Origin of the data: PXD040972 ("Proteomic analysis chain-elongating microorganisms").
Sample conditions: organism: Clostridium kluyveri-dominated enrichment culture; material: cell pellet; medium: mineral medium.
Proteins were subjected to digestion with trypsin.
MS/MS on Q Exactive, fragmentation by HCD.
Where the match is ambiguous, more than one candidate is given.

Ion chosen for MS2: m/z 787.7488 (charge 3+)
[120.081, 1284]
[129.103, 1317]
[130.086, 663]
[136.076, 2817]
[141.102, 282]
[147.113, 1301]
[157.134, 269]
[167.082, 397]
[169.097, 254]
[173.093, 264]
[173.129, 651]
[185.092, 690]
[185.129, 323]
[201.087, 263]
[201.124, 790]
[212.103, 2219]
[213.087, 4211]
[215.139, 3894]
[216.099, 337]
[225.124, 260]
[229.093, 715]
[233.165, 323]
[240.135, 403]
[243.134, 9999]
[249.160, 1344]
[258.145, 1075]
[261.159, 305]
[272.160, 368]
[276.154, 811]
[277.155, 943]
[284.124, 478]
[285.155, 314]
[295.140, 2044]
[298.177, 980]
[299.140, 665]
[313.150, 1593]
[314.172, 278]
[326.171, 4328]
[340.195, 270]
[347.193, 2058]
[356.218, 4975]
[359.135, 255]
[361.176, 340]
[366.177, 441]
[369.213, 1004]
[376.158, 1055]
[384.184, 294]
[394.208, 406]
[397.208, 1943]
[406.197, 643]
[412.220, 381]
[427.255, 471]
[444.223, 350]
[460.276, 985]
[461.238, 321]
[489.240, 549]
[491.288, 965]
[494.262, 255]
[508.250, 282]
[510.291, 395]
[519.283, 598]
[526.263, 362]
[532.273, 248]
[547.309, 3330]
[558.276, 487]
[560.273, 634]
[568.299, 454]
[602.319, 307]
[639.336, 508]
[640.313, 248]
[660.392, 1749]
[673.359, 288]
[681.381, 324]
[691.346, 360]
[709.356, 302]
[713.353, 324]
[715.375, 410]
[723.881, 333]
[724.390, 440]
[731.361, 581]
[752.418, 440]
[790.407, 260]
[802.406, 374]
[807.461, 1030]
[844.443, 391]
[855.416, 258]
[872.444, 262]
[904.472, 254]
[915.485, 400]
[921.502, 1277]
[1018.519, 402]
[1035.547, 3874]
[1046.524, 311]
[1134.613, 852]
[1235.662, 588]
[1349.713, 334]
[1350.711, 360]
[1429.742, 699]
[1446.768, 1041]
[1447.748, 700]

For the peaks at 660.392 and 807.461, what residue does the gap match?
Observed difference: 147.069. Matching residue: phenylalanine (F). Residue mass: 147.068.

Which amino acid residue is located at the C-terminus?
K, that is, lysine.

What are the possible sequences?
{"IELYPDIAPNTVNNFISLAEK": "99%"}

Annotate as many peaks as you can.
[(147.113, "y1"), (276.154, "y2"), (347.193, "y3"), (460.276, "y4"), (547.309, "y5"), (660.392, "y6"), (807.461, "y7"), (921.502, "y8"), (1035.547, "y9"), (1134.613, "y10"), (1235.662, "y11"), (1349.713, "y12"), (1446.768, "y13"), (723.881, "y13^2"), (243.134, "b2"), (356.218, "b3"), (519.283, "b4"), (731.361, "b6"), (844.443, "b7"), (915.485, "b8"), (129.103, "y1-H2O"), (130.086, "y1-NH3"), (258.145, "y2-H2O"), (904.472, "y8-NH3"), (1018.519, "y9-NH3"), (1429.742, "y13-NH3"), (715.375, "y13-NH3^2"), (225.124, "b2-H2O"), (713.353, "b6-H2O"), (215.139, "a2"), (491.288, "a4"), (141.102, "int(AP-CO)"), (157.134, "int(IA-CO)"), (169.097, "int(AP)"), (173.093, "int(AE-CO)"), (173.129, "int(TV-CO)"), (185.092, "int(PD-CO)"), (185.129, "int(IA)"), (201.087, "int(AE)"), (201.124, "int(TV)"), (212.103, "int(PN)"), (213.087, "int(PD)"), (216.099, "int(NT)"), (229.093, "int(NN)"), (233.165, "int(FI-CO)"), (249.160, "int(LY-CO)"), (261.159, "int(FI)"), (272.160, "int(SLA)"), (277.155, "int(LY)"), (295.140, "int(PNT-H2O)"), (313.150, "int(PNT)"), (314.172, "int(LAE)"), (326.171, "int(PDI)"), (376.158, "int(NNF)"), (397.208, "int(PDIA)"), (406.197, "int(ELY)"), (412.220, "int(PNTV)"), (494.262, "int(PDIAP)"), (526.263, "int(PNTVN)"), (120.081, "imm F"), (136.076, "imm Y"), (1350.711, "y12 isotope")]

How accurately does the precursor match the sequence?
Computed m/z 787.7494, giving -0.8 ppm error.